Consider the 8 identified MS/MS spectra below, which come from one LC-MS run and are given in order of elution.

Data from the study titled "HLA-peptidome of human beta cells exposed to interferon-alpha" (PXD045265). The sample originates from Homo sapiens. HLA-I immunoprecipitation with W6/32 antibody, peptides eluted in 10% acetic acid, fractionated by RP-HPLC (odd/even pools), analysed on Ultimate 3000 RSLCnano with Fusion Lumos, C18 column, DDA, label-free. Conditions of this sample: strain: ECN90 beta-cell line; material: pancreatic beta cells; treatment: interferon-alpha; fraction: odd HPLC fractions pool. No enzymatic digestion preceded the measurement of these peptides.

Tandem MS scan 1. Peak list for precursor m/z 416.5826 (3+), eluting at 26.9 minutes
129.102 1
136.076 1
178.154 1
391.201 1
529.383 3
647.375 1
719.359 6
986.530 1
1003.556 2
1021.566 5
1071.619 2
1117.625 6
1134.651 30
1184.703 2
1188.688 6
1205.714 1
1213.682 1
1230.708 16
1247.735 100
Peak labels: 529.383: y4, 719.359: b5, 1003.556: b7 +KR, 986.530: b7-NH3, 1247.735: parent, 136.076: imm Y
Ranking:
1) RRYQDKRLL (fairly high, 90%)

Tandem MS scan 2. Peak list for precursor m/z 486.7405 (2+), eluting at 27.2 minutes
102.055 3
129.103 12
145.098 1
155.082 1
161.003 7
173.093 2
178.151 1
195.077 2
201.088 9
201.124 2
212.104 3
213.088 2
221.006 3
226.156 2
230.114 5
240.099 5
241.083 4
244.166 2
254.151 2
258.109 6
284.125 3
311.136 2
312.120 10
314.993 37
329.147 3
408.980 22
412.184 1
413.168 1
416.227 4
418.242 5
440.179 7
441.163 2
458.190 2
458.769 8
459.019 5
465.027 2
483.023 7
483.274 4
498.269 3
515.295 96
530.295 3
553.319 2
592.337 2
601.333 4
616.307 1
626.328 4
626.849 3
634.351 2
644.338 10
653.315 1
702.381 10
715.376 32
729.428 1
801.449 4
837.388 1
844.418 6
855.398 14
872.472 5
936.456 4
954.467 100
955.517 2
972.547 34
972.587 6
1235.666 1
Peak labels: 418.242: y4, 515.295: y5 +P, 644.338: y6 +E, 715.376: y7 +A, 844.418: y8 +E, 258.109: b2 +QE, 329.147: b3 +A, 458.190: b4 +E, 855.398: b8, 498.269: y5-NH3, 626.328: y6-H2O, 240.099: b2-H2O, 241.083: b2-NH3, 311.136: b3-H2O, 312.120: b3-NH3, 440.179: b4-H2O, 441.163: b4-NH3, 837.388: b8-H2O, 230.114: a2, 284.125: int EPG, 102.055: imm E
Ranking:
1) QEAEPGSRV (high, 99%)

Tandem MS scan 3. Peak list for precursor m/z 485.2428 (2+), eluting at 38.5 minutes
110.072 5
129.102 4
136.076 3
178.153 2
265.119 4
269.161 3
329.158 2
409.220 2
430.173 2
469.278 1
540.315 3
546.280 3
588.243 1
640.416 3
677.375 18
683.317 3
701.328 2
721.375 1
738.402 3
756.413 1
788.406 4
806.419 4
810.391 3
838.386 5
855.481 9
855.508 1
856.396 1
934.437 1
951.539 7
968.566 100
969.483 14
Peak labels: 269.161: y2 +HL, 469.278: y4 +SI, 540.315: y5 +A, 677.375: y6 +H, 806.419: y7 +E, 430.173: b3 +YEH, 588.243: b5 +AS, 701.328: b6 +I, 838.386: b7 +H, 788.406: y7-H2O, 683.317: b6-H2O, 265.119: a2, 810.391: a7, 969.483: parent, 409.220: int HASI, 110.072: imm H, 136.076: imm Y
Ranking:
1) YEHASIHL (high, 99%)

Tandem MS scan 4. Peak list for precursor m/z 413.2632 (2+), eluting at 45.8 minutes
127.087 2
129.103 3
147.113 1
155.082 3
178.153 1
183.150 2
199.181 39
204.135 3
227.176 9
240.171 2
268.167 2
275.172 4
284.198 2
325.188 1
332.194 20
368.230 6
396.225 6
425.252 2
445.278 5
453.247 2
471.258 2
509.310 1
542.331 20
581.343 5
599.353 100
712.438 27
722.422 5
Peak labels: 147.113: y1 +K, 204.135: y2 +G, 275.172: y3 +A, 332.194: y4 +G, 445.278: y5 +I, 542.331: y6 +P, 599.353: y7 +G, 712.438: y8 +L, 227.176: b2 +LL, 284.198: b3 +G, 129.103: y1-H2O, 199.181: a2, 127.087: int GP-CO, 155.082: int GP, 268.167: int LGP, 325.188: int GPIG, 396.225: int PIGAG
Ranking:
1) LLGPIGAGK (high, 99%)

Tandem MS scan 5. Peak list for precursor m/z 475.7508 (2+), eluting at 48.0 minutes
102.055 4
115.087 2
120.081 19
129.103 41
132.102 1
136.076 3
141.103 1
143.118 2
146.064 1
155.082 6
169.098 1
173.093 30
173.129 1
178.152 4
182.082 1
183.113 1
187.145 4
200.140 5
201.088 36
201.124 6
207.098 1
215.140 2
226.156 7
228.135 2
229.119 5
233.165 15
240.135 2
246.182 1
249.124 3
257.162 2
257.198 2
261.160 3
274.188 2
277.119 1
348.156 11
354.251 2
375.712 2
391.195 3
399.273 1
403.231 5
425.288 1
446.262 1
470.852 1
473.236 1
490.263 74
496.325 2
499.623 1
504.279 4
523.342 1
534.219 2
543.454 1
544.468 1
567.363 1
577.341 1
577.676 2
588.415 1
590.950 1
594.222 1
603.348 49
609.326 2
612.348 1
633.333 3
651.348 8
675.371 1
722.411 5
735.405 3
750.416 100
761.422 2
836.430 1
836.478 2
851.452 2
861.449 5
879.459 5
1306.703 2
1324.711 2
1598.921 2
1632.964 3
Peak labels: 274.188: y2 +RV, 403.231: y3 +E, 490.263: y4 +S, 603.348: y5 +I, 750.416: y6 +F, 375.712: y6++, 879.459: y7 +E, 201.088: b2 +AE, 348.156: b3 +F, 257.162: y2-NH3, 473.236: y4-NH3, 861.449: y7-H2O, 173.093: a2, 173.129: int IS-CO, 183.113: int IS-H2O, 201.124: int IS, 233.165: int FI-CO, 249.124: int EF-CO, 261.160: int FI, 277.119: int EF, 102.055: imm E, 120.081: imm F
Ranking:
1) AEFISERV (high, 99%)

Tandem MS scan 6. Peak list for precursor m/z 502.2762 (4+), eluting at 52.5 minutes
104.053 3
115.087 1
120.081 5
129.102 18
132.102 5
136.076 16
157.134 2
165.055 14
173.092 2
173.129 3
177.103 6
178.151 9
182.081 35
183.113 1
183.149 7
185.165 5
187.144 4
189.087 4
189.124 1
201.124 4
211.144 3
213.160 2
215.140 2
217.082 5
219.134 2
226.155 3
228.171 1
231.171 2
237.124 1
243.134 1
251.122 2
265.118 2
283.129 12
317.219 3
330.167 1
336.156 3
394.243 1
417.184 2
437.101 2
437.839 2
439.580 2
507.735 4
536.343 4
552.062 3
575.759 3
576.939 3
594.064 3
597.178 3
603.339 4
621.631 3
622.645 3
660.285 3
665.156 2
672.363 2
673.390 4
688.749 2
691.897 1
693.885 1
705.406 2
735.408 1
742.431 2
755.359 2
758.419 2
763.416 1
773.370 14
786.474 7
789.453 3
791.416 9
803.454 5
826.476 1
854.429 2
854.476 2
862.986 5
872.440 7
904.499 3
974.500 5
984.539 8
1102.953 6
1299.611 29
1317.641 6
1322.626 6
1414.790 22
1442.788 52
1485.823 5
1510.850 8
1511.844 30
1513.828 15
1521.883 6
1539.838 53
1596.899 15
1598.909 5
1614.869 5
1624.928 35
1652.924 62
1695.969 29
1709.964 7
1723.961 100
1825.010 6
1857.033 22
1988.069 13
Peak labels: 182.081: y1 +Y, 283.129: y2 +T, 672.363: b11++, 1442.788: b12 +V, 1539.838: b13 +P, 1652.924: b14 +L, 1723.961: b15 +A, 1825.010: b16 +T, 265.118: y2-H2O, 336.156: y3-H2O, 1709.964: y15-H2O, 1857.033: y16-H2O, 904.499: b16-NH3++, 251.122: a2, 1414.790: a12, 1511.844: a13, 1624.928: a14, 1695.969: a15, 173.092: int AT, 183.149: int PL-CO, 211.144: int PL, 104.053: imm M, 120.081: imm F, 136.076: imm Y
Ranking:
1) MFSRPFRKHGVVPLATY (fairly high, 90%)

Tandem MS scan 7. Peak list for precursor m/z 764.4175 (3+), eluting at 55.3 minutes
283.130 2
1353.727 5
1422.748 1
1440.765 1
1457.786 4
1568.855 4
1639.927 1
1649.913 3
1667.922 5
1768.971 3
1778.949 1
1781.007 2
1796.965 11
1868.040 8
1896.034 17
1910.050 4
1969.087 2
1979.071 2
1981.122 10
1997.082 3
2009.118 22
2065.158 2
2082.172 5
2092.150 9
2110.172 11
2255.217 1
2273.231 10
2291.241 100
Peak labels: 283.130: y2 +TY, 1353.727: b11, 1440.765: b12 +S, 1568.855: b13 +K, 1667.922: b14 +V, 1796.965: b15 +E, 1896.034: b16 +V, 2009.118: b17 +L, 2110.172: b18 +T, 1422.748: b12-H2O, 1649.913: b14-H2O, 1778.949: b15-H2O, 2092.150: b18-H2O, 1639.927: a14, 1768.971: a15, 1868.040: a16, 1981.122: a17, 2082.172: a18, 2291.241: parent
Ranking:
1) KRRDQIQAELDSKVEVLTY (fairly high, 90%)

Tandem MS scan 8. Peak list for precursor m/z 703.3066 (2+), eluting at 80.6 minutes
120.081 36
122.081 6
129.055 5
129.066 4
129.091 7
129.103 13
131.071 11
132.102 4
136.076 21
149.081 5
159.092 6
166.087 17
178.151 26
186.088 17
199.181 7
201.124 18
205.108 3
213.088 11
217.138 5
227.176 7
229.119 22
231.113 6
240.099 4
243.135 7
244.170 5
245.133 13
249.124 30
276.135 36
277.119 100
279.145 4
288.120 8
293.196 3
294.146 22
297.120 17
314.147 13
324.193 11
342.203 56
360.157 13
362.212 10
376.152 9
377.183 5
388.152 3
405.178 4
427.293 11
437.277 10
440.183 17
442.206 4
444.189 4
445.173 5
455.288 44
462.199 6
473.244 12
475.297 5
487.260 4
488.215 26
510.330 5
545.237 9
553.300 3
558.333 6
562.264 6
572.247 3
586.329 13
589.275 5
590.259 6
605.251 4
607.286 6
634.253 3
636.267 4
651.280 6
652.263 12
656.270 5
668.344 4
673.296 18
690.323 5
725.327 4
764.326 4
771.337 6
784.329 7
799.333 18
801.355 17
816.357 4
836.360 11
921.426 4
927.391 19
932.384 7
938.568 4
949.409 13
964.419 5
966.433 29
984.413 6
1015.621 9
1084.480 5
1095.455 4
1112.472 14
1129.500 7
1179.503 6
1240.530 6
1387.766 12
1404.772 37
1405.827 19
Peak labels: 166.087: y1 +F, 294.146: y2 +Q, 607.286: y5 +QGQ, 966.433: y8 +PDF, 1129.500: y9 +Y, 277.119: b2 +FE, 440.183: b3 +Y, 652.263: b5 +PD, 799.333: b6 +F, 927.391: b7 +Q, 984.413: b8 +G, 1112.472: b9 +Q, 1240.530: b10 +Q, 276.135: y2-H2O, 405.178: y3-NH3, 462.199: y4-NH3, 590.259: y5-NH3, 949.409: y8-NH3, 634.253: b5-H2O, 1095.455: b9-NH3, 249.124: a2, 771.337: a6, 1084.480: a9, 314.147: int QGQ, 360.157: int PDF, 376.152: int YPD, 442.206: int QGQQ, 488.215: int PDFQ, 545.237: int PDFQG, 673.296: int PDFQGQ, 120.081: imm F, 136.076: imm Y
Ranking:
1) FEYPDFQGQQF (high, 99%)